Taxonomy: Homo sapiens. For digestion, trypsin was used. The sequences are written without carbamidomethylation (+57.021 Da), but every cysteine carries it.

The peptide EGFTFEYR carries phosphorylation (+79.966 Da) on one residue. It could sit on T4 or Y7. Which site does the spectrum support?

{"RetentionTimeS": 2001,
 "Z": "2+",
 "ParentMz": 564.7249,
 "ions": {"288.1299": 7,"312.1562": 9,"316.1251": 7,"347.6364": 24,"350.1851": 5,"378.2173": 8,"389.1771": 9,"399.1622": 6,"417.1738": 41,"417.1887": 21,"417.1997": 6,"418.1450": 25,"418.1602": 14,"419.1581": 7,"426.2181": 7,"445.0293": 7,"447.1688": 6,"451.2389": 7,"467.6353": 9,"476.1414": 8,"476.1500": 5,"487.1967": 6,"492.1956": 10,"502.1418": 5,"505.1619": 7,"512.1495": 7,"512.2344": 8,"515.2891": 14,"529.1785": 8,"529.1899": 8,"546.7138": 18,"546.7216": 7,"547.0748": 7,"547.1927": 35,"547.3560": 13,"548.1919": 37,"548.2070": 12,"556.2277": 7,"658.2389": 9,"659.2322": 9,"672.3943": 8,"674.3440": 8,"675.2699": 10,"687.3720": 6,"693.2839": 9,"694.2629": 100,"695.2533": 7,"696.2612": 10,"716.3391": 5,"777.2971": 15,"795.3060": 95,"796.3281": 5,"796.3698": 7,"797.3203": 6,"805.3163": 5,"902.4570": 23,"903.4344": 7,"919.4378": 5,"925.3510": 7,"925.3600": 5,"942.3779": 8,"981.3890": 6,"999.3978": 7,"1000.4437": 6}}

The site turns out to be Y7: EGFTFEY[Phospho]R. Checked against y2 at 418.1450, y3 at 547.1927 and y4 at 694.2629: Y7 fits, no fit for T4.

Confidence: 99%
Ion assignments:
| m/z | ion |
|---|---|
| 316.1251 | b3-18 |
| 347.6364 | y4^2 |
| 417.1738 | b4-18 |
| 418.1450 | y2 |
| 529.1785 | y3-18 |
| 547.1927 | y3 |
| 693.2839 | b6-18 |
| 694.2629 | y4 |
| 777.2971 | y5-18 |
| 795.3060 | y5 |
| 925.3510 | y6-17 |
| 942.3779 | y6 |
| 981.3890 | y7-18 |
| 999.3978 | y7 |